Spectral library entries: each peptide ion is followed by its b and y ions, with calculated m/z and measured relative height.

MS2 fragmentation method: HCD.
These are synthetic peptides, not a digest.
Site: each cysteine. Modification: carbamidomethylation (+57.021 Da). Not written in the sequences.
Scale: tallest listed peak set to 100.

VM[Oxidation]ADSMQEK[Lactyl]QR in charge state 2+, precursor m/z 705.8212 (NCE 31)
175.119 ... 21 "y1"
247.111 ... 55 "b2"
303.178 ... 17 "y2"
318.148 ... 14 "b3"
433.175 ... 7 "b4"
489.737 ... 1 "y7 2+"
503.294 ... 18 "y3"
520.207 ... 2 "b5"
547.251 ... 1 "y8 2+"
582.769 ... 1 "y9 2+"
618.765 ... 1 "b10 2+"
632.336 ... 25 "y4"
651.248 ... 4 "b6"
656.287 ... 4 "y10 2+"
760.395 ... 38 "y5"
779.306 ... 1 "b7"
891.435 ... 22 "y6"
908.349 ... 1 "b8"
978.467 ... 44 "y7"
1093.494 ... 41 "y8"
1164.531 ... 100 "y9"
1311.567 ... 5 "y10"

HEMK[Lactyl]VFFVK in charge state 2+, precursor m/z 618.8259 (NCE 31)
147.113 ... 100 "y1"
246.181 ... 41 "y2"
267.109 ... 69 "b2"
299.636 ... 8 "b4 2+"
349.171 ... 16 "b5 2+"
393.250 ... 29 "y3"
398.149 ... 9 "b3"
422.705 ... 10 "b6 2+"
496.239 ... 3 "b7 2+"
540.318 ... 25 "y4"
545.773 ... 1 "b8 2+"
598.265 ... 24 "b4"
639.386 ... 8 "y5"
697.334 ... 52 "b5"
839.503 ... 6 "y6"
844.402 ... 52 "b6"
970.543 ... 38 "y7"
991.471 ... 44 "b7"
1090.539 ... 9 "b8"
1099.586 ... 25 "y8"

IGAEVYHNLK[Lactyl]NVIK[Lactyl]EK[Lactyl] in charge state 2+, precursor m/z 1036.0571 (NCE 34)
110.071 ... 100 "Imm-H"
171.113 ... 16 "b2"
242.150 ... 18 "b3"
371.193 ... 22 "b4"
470.261 ... 10 "b5"
633.324 ... 4 "b6"
719.899 ... 8 "y10 2+"
770.383 ... 16 "b7"
884.426 ... 23 "b8"
997.510 ... 24 "b9"
1074.604 ... 10 "y7"
1187.688 ... 7 "y8"
1301.731 ... 13 "y9"
1438.790 ... 16 "y10"
1601.853 ... 9 "y11"

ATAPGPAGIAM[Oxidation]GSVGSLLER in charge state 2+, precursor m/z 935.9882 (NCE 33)
173.092 ... 19 "b2"
175.119 ... 61 "y1"
244.129 ... 26 "b3"
341.182 ... 100 "b4"
398.203 ... 23 "b5"
495.256 ... 25 "b6"
566.293 ... 29 "b7"
623.315 ... 27 "b8"
900.470 ... 41 "y19 2+"

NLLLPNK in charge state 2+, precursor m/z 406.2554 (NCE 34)
147.113 ... 14 "y1"
228.134 ... 36 "b2"
261.156 ... 19 "y2"
341.218 ... 11 "b3"
358.208 ... 100 "y3"
471.293 ... 7 "y4"
584.377 ... 2 "y5"